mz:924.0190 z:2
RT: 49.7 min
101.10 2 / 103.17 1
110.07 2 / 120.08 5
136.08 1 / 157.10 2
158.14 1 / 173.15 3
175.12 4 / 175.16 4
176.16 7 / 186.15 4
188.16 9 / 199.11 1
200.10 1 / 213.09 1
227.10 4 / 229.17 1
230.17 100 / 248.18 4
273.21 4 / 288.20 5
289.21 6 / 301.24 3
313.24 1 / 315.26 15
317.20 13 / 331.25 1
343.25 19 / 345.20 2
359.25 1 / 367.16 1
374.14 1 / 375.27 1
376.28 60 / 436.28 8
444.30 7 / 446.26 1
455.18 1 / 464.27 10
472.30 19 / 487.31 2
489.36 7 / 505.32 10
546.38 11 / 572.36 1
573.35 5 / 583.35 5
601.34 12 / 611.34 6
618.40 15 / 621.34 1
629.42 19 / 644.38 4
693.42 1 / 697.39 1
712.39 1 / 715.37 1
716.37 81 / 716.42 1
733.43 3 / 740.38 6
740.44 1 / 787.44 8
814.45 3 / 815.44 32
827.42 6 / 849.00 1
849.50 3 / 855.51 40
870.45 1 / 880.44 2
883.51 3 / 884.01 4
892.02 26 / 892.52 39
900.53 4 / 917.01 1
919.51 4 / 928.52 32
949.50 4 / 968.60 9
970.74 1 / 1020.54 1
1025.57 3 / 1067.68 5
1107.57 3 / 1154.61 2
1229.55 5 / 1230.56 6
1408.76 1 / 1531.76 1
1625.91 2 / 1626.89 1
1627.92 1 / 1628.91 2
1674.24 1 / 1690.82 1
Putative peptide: [+229.1629]-LEEDVLPEM[+15.9949]GIK[+229.1629]
Posterior probability: 99%
Other possibilities: none
Mods: a TMT 6/10/11-plex tag on the N-terminus, oxidation on M9 and a TMT 6/10/11-plex tag on K12
Chemical formula: C76[13C]8H141N15[15N]2O26S
Theoretical neutral mass: 1846.0163 Da
Precursor error: +3.8 ppm
Cleavages seen: 11 of 11
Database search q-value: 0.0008
From protein: Serine protease inhibitor A3K (Serpina3k, P07759)
Observed mass: 1846.023 Da
Fragment ions: 230.17 cleaved tag, 315.26 a1+, 343.25 b1+, 359.25 y1-NH3+, 374.14 internal PEM[+15.9949], 376.28 y1+, 444.30 a2+, 472.30 b2+, 489.36 y2+, 546.38 y3+, 573.35 a3+, 601.34 b3+, 629.42 y4-CH4SO+, 693.42 y4+, 716.37 b4+, 787.44 a5+, 815.44 b5+, 855.51 y6-CH4SO+, 892.02 precursor-CH4SO++, 892.52 precursor-CH4SO++ iso1, 900.53 a6+, 919.51 y6+, 928.52 b6+, 968.60 y7-CH4SO+, 1025.57 b7+, 1154.61 b8+

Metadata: In terms of species, the sample is from Mus musculus. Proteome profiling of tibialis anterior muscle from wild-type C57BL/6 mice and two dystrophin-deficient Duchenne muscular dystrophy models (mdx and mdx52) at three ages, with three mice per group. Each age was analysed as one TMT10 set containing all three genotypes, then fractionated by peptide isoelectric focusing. The sample: strain: C57BL/6 background; material: tibialis anterior muscle; health: mixed: healthy and Duchenne muscular dystrophy models; time: 80 weeks of age; multiplexed genotypes: wild type, mdx, mdx52 (3 mice each); fraction: IEF fraction 02. Proteins were proteolysed with trypsin. Mass spectrometer Q Exactive, fragmentation HCD.